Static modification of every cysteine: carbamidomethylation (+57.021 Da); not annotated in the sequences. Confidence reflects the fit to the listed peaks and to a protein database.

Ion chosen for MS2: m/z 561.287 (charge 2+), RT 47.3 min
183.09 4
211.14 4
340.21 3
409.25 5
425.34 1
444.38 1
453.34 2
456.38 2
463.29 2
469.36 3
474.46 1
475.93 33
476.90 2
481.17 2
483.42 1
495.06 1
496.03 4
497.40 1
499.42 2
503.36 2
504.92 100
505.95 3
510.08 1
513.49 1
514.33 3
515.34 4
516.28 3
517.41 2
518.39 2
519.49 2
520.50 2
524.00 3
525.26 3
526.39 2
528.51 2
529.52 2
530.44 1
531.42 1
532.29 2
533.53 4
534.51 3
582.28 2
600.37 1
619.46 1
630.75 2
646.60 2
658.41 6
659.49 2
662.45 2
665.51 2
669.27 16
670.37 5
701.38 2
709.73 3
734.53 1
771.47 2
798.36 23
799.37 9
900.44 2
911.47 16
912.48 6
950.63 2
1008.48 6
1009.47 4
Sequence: IPLEEMYAR, probability 0.99
Modified residues: none
Formula: C50H80N12O15S
Monoisotopic mass: 1120.5587 Da
Backbone bonds with an ion: 6 of 8
Species: Trypanosoma cruzi
Ions assigned: y3 409.25; y5 669.27; y6 798.36; y7 911.47; y8 1008.48; y8 2+ 504.92; b2 211.14; b4 453.34; b5 582.28; a2 183.09; y5 M+1 670.37; y6 M+1 799.37; y7 M+1 912.48; y8 M+1 1009.47

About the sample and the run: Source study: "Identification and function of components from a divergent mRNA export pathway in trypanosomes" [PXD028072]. The analysed material came from Trypanosoma cruzi Dm28c. The digestion used trypsin. The instrument was LTQ Orbitrap XL ETD. MS2 resolution: low (0.5 m/z tolerance).